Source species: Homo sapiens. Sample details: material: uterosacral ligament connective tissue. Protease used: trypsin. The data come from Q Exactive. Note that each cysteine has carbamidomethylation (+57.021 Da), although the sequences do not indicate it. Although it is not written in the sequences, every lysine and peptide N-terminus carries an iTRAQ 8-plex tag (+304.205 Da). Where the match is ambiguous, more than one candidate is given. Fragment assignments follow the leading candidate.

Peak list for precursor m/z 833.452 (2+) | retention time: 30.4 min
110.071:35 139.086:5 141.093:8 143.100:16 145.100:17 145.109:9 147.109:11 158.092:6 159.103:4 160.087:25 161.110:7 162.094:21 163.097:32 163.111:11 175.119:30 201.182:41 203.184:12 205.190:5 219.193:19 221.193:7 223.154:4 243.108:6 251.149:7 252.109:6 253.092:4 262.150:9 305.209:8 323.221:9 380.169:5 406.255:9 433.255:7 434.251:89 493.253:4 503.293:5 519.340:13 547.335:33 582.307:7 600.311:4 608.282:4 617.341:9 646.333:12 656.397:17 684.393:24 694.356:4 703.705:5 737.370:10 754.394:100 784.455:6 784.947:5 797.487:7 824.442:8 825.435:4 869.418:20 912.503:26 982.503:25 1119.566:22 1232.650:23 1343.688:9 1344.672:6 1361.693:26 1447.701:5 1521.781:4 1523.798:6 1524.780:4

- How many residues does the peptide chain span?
  Its length is 11 residues.

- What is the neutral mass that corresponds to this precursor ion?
  It comes to 1664.889 Da, via (m/z − 1.00728) × 2.

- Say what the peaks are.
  {"175.12": "y1", "262.15": "y2", "503.29": "y4", "617.34": "y5", "754.39": "y6", "869.42": "y7", "982.50": "y8", "1119.57": "y9", "1232.65": "y10", "434.25": "b1", "547.34": "b2", "684.39": "b3", "797.49": "b4", "912.50": "b5", "582.31": "b7++", "646.33": "b8++", "158.09": "y1-NH3", "600.31": "y5-NH3", "737.37": "y6-NH3", "694.36": "b9-NH3++", "406.26": "a1", "519.34": "a2", "656.40": "a3", "824.44": "parent-H2O++", "223.15": "internal-LH-CO", "243.11": "internal-NQ", "251.15": "internal-LH", "252.11": "internal-HN", "253.09": "internal-DH", "380.17": "internal-HNQ", "493.25": "internal-HNQI", "110.07": "immonium H", "305.21": "whole tag"}

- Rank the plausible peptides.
  ELHLDHNQISR
Confidence in the match: 99%

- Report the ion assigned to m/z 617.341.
  The peak at m/z 617.341 belongs to y5, i.e. the last 5 residues (NQISR), charge 1+.

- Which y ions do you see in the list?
  y1, y2, y4, y5, y6, y7, y8, y9 and y10.

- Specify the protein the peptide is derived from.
  Fibromodulin (FMOD, Q06828), residues 180 to 190.

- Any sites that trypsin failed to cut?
  Count: 0.